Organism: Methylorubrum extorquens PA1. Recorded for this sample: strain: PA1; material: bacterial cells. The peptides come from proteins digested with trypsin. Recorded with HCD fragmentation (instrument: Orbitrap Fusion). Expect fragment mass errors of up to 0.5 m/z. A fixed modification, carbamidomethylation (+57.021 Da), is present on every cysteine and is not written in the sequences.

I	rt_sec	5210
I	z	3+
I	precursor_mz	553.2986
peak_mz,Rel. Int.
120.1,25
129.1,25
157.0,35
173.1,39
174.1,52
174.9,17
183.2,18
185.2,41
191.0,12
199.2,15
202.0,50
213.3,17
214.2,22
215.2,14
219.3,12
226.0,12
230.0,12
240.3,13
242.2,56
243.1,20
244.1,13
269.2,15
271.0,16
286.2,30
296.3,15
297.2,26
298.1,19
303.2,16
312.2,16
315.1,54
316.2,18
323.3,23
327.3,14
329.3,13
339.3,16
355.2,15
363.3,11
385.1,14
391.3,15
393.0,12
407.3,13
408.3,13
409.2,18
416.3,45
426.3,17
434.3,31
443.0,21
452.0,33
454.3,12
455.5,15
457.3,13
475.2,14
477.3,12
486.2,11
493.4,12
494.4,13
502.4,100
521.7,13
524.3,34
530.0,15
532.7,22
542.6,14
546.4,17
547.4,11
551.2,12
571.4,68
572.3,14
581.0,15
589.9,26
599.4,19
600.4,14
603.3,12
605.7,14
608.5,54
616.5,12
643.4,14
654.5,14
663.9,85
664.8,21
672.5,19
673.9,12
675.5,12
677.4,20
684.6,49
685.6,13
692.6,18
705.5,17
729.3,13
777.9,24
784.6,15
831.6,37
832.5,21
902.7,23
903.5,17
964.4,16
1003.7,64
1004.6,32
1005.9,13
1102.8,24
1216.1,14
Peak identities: 303.2 is y2 +QR, 434.3 is y3 +M, 571.4 is y4 +H, 684.6 is y5 +L, 831.6 is y6 +F, 902.7 is y7 +A, 452.0 is y7++, 1003.7 is y8 +T, 502.4 is y8++, 1102.8 is y9 +V, 608.5 is y10++ +I, 672.5 is y11++ +Q, 729.3 is y12++ +L, 202.0 is b2 +NS, 315.1 is b3 +L, 185.2 is b2-NH3, 297.2 is b3-H2O, 426.3 is b4-NH3, 174.1 is a2, 286.2 is y2-NH3 or y4++, 416.3 is y3-H2O or y6++, 120.1 is immonium F, 572.3 is y4 isotope, 685.6 is y5 isotope, 832.5 is y6 isotope, 1004.6 is y8 isotope
Peptide candidates:
1. NSLQIVTAFLHMQR, 0.99
Chemical formula: C73H120N22O20S | Theoretical neutral mass: 1656.8770 Da | Mass error: -1.8 ppm | Explained intensity: 42% | Bonds covered: 11 of 13 | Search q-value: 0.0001 | Precursor neutral mass: 1656.874 Da | Residues the ladder does not order: N1-S2, Q13-R14